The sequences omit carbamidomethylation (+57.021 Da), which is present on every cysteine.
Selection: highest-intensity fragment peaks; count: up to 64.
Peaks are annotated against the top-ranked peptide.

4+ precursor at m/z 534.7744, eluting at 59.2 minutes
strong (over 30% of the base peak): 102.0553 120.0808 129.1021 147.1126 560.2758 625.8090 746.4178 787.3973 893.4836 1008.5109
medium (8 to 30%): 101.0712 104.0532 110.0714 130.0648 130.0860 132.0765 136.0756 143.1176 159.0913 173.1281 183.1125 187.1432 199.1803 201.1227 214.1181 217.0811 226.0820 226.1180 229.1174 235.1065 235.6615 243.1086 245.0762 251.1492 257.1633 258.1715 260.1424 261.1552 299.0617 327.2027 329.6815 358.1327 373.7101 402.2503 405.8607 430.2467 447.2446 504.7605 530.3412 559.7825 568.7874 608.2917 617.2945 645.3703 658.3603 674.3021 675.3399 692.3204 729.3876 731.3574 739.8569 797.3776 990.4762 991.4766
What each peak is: Imm-Q (101.0712), Imm-E (102.0553), Imm-M (104.0532), Imm-F (120.0808), y1-H2O (129.1021), y1-NH3 (130.0860), y1 (147.1126), ID-CO internal (201.1227), VN internal (214.1181), TN(+0.98) internal (217.0811), ID internal (229.1174), NQ internal (243.1086), DE internal (245.0762), y4-NH3^2+ (257.1633), b2 (260.1424), y2 (261.1552), b6^2+ (329.6815), NQD internal (358.1327), y6^2+ (373.7101), a4 (402.2503), b4 (430.2467), y7^2+ (447.2446), y8^2+ (504.7605), y4 (530.3412), y9-H2O^2+ (559.7825), y9-NH3^2+ (560.2758), y9^2+ (568.7874), y10-NH3^2+ (617.2945), y10^2+ (625.8090), y5 (645.3703), b6 (658.3603), y11^2+ (675.3399), y6-NH3 (729.3876), y12-NH3^2+ (731.3574), y12^2+ (739.8569), y6 (746.4178), b7 (787.3973), y13^2+ (797.3776), y7 (893.4836), y8-NH3 (991.4766), y8 (1008.5109)
Ranked matches: {"MKGLIDEVNQDFTN(+0.98)RINK": "highly likely"}
Mods: deamidation on N14; Chemical formula: C91H150N26O31S; Monoisotopic mass: 2135.0681 Da; Mass error: +0.2 ppm; Explained intensity: 74%; Bond coverage: 14 of 17; Protein: Fibrinogen alpha chain (FGA, P02671); Location: 70-87; Protein's organism: Homo sapiens; Neutral mass: 2135.068 Da; Stretches of unproven order: M1-K2, G3-L4, R15-I16

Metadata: The sample was prepared from Homo sapiens. Sample conditions: material: ejaculated spermatozoa. Proteins were subjected to digestion with trypsin. Fragmented using HCD.